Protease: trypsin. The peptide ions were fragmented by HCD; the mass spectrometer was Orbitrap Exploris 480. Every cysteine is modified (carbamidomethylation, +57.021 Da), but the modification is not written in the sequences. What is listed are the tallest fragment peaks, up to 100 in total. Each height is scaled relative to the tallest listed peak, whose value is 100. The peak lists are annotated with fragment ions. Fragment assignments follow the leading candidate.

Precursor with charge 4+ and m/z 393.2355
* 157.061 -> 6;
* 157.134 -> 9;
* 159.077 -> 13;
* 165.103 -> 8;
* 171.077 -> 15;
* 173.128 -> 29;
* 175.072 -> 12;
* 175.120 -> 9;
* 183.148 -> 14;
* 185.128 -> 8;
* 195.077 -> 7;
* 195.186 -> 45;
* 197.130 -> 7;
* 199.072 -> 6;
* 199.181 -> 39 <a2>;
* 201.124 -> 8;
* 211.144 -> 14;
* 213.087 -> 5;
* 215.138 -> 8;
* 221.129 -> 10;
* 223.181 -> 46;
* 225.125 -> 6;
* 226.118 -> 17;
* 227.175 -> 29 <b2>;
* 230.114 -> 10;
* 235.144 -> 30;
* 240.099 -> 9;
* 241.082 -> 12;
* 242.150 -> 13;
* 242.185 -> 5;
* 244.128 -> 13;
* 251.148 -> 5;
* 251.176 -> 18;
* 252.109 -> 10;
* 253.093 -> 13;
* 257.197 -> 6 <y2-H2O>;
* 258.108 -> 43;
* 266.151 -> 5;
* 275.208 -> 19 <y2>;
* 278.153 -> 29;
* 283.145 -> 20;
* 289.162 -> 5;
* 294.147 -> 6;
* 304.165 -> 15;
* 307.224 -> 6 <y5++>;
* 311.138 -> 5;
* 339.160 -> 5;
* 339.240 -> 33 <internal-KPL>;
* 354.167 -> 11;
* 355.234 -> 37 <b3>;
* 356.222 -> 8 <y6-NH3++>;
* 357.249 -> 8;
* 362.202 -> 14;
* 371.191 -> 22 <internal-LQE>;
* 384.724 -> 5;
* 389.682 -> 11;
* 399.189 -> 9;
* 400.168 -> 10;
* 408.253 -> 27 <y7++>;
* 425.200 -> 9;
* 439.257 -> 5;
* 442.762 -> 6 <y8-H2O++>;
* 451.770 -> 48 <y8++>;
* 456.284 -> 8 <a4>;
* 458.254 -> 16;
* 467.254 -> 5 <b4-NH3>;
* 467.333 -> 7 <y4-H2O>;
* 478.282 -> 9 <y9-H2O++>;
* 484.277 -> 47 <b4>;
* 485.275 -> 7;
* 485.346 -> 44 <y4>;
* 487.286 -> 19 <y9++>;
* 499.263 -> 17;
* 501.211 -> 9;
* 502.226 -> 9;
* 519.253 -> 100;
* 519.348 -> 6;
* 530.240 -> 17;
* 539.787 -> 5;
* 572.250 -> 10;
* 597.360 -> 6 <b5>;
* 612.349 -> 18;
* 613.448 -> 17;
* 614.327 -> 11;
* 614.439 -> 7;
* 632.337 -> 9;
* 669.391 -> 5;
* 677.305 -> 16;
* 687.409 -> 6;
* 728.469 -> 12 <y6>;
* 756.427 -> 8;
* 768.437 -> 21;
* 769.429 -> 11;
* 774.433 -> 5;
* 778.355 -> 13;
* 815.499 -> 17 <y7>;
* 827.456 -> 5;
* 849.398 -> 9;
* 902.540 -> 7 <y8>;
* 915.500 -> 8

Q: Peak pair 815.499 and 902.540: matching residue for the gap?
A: The spacing of 87.041 matches serine (S), whose residue mass is 87.032.

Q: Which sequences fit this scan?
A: LLQELASSDKPLKK (prob. 99%)
Probably mixed in: ESLATFHDMK, charge 3, m/z 393.52; its peaks: 278.153 -> y2 | 530.240 -> y4 | 677.305 -> y5 | 778.355 -> y6 | 849.398 -> y7